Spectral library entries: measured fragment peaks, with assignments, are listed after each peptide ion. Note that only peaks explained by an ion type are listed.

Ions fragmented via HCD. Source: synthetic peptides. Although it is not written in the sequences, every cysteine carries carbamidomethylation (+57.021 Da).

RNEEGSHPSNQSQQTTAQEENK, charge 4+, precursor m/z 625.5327
101.071;15 = imm Q
110.071;24 = imm H
129.103;31 = y1-H2O
130.086;10 = y1-NH3
185.092;13 = internal-PS
258.108;12 = internal-QE
261.156;25 = y2
372.188;13 = y3-H2O
390.199;12 = y3
405.678;17 = b7²⁺
497.721;14 = b9²⁺
501.236;10 = y4-H2O
519.241;16 = y4
545.739;22 = b10-H2O²⁺
554.743;42 = b10²⁺
610.259;15 = b11-NH3²⁺
618.769;51 = b11²⁺
653.279;30 = b12-H2O²⁺
662.293;10 = b12²⁺
662.790;17 = b12²⁺ M+1
673.291;23 = b6
717.314;13 = b13-H2O²⁺
717.807;16 = b13-NH3²⁺
718.331;21 = y6
726.320;14 = b13²⁺
726.821;15 = b13²⁺ M+1
810.349;100 = b7
819.385;34 = y7
920.433;18 = y8
1031.472;13 = y9-NH3
How sure: very strong

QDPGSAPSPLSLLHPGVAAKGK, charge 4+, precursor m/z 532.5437
110.071;35 = imm H
129.102;38 = y1-H2O
147.113;18 = y1
157.097;20 = internal-GV
183.149;28 = internal-PL-CO
185.092;19 = internal-PS
201.123;13 = internal-LS
204.134;17 = y2
211.143;20 = internal-PL
226.081;12 = b2-H2O
244.092;20 = b2
313.150;20 = a3
364.227;39 = y8²⁺
432.755;13 = y9²⁺
451.266;13 = internal-SLLH
457.277;13 = y5-NH3
463.286;55 = y14³⁺
467.188;14 = b5-H2O
524.649;13 = y16³⁺
538.224;44 = b6-H2O
556.235;88 = b6
589.357;91 = y12²⁺
630.393;18 = y7
645.897;36 = y13²⁺
661.401;31 = internal-PLSLLH
694.424;100 = y14²⁺
722.301;13 = b8-H2O
727.445;95 = y8
737.937;27 = y15²⁺
740.315;15 = b8
786.470;16 = y16²⁺
864.506;25 = y9
How sure: very strong

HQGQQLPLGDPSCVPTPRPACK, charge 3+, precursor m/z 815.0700
110.071;4 = imm H
129.102;3 = y1-H2O
147.113;3 = y1
185.091;3 = internal-PS
266.125;8 = b2
345.121;5 = internal-PSC
383.192;14 = internal-PLGD
395.203;4 = b7²⁺
444.194;5 = internal-PSCV
463.748;17 = y8²⁺
579.263;9 = b5
586.295;5 = b11²⁺
685.339;28 = y12²⁺
692.348;40 = b6
728.389;10 = y6
771.372;5 = y14²⁺
809.396;8 = prec-NH3³⁺
876.434;14 = y16²⁺
902.495;8 = b8
908.483;3 = y8-H2O
926.487;100 = y8
959.510;4 = b9
1025.552;7 = y9
1057.507;4 = b10-NH3
1074.531;47 = b10
1089.546;7 = y20²⁺
1185.588;6 = y10
1272.622;5 = y11
1369.676;10 = y12
1517.723;4 = b14
How sure: very strong